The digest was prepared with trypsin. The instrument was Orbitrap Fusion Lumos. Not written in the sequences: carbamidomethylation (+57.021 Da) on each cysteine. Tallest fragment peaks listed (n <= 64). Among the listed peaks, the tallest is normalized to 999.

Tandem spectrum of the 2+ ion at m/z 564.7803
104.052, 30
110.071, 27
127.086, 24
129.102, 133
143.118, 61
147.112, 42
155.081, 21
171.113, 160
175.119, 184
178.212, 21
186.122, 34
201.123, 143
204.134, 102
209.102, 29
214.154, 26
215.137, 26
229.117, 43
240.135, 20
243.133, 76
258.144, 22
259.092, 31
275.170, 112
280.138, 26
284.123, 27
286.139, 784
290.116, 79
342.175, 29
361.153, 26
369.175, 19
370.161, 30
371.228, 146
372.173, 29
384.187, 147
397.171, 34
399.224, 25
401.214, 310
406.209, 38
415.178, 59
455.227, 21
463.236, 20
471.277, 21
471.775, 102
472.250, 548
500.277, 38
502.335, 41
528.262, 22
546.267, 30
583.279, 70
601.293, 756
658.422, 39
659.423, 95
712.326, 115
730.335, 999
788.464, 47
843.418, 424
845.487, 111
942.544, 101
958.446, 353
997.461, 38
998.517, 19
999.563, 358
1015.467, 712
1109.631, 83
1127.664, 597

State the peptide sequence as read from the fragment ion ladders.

The precursor ion at m/z 564.7803 carries charge 2+, so its neutral mass is 1127.546 Da.

Take water plus a proton (19.018) as the start and read the y series from the C-terminus:
y1 175.119: +156.101 = R
y3 401.214: +226.095 = a gap, perhaps E + P
y4 472.250: +71.036 = A
y5 601.293: +129.043 = E
y6 730.335: +129.042 = E
y7 843.418: +113.083 = L/I
y8 958.446: +115.028 = D
y9 1015.467: +57.021 = G
From the last y ion up to MH+: 113.09 = L/I

b-ion series, N-terminus onward, starting at 1.007 (a proton):
b2 171.113: +170.106 = a gap, perhaps A + V, or G + L/I
b3 286.139: +115.026 = D
b4 399.224: +113.085 = L/I
b5 528.262: +129.038 = E

What the steps support is LGDLEEA{226.095}R; they leave the rest open. Any L could be I.

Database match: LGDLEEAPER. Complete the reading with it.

The gap of 226.095 is PE, calculated 226.095.
The whole peptide comes to 1127.546 Da, against 1127.546 measured.

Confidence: 99%
Fragment annotation: {"143.118": "a2", "171.113": "b2", "175.119": "y1", "201.123": "internal DL-28", "215.137": "internal LE-28", "229.117": "internal DL", "243.133": "internal LE", "258.144": "a3", "259.092": "internal EE", "286.139": "b3", "371.228": "a4", "372.173": "internal LEE", "384.187": "y3-17", "399.224": "b4", "401.214": "y3", "415.178": "internal GDLE", "455.227": "y4-17", "472.250": "y4", "528.262": "b5", "583.279": "y5-18", "601.293": "y5", "712.326": "y6-18", "730.335": "y6", "843.418": "y7", "958.446": "y8", "997.461": "y9-18", "1015.467": "y9"}